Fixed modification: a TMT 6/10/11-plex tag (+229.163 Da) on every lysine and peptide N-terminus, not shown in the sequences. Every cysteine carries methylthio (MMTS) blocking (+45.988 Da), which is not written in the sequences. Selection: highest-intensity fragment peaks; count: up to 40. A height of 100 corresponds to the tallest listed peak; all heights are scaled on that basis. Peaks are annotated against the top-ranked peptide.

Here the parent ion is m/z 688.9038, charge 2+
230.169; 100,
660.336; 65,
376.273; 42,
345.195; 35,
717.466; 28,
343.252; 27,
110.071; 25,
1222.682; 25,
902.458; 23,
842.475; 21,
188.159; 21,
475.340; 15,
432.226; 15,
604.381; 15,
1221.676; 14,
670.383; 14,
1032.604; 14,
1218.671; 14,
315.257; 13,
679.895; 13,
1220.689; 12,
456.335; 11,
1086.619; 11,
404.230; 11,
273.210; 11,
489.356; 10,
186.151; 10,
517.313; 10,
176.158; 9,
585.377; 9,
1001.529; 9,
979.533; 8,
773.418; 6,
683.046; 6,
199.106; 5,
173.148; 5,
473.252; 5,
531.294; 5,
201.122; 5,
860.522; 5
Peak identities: 376.273 y1 +K, 475.340 y2 +V, 604.381 y3 +E, 717.466 y4 +I, 1032.604 y7 +SLD, 345.195 b1 +D, 432.226 b2 +S, 660.336 b4 +LD, 773.418 b5 +I, 902.458 b6 +E, 1001.529 b7 +V, 404.230 a2, 517.313 a3, 679.895 precursor-H2O^2, 201.122 internal SL, 230.169 cleaved tag
Likeliest peptide: DSLDIEVK
Chance of being right: 99%
Calculated mass: 1375.7964 Da; Precursor mass error: -2.5 ppm; Bond coverage: 6 of 7; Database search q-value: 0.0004; Neutral mass: 1375.793 Da; Order taken from the database: L3-D4

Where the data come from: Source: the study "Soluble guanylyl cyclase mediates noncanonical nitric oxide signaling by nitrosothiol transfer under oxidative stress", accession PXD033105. The study's record names Mus musculus and Rattus norvegicus. Protease for the digest: trypsin. Which instrument? Q Exactive HF.